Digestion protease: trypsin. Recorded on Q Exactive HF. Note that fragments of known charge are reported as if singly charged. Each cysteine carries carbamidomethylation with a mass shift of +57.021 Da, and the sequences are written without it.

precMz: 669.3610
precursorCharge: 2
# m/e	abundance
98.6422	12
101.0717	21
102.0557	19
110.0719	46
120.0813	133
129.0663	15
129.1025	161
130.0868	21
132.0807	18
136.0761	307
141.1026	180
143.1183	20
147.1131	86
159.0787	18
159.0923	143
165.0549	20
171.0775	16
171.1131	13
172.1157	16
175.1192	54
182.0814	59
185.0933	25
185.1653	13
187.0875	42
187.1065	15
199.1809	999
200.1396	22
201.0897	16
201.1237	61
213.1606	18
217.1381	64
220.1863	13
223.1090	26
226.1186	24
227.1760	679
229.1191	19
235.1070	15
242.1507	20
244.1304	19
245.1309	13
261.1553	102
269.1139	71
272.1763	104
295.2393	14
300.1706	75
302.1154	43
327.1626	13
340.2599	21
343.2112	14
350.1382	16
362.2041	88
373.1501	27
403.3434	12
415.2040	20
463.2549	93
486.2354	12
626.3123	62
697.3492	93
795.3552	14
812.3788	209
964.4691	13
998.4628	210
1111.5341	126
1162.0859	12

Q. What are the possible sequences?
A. LIIWDAYTTNK, 0.99

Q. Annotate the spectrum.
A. y1-H2O = 129.1025; y1-NH3 = 130.0868; immonium Y = 136.0761; y1 = 147.1131; immonium W = 159.0923; a2 = 199.1809; b2 = 227.1760; internal AY = 235.1070; y2-NH3 = 244.1304; y2 = 261.1553; internal IW-CO = 272.1763; internal IW = 300.1706; internal WD = 302.1154; b3 = 340.2599; internal DAY = 350.1382; y3 = 362.2041; internal WDA = 373.1501; y4 = 463.2549; internal IWDA = 486.2354; y5 = 626.3123; y6 = 697.3492; y7-NH3 = 795.3552; y7 = 812.3788; y8 = 998.4628; y9 = 1111.5341

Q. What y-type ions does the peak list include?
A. y1, y2, y3, y4, y5, y6, y7, y8 and y9.

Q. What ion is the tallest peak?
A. The signal at m/z 199.1809 corresponds to a2, namely the first 2 residues (LI), charge 1+, minus CO.

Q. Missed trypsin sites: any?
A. No site was missed.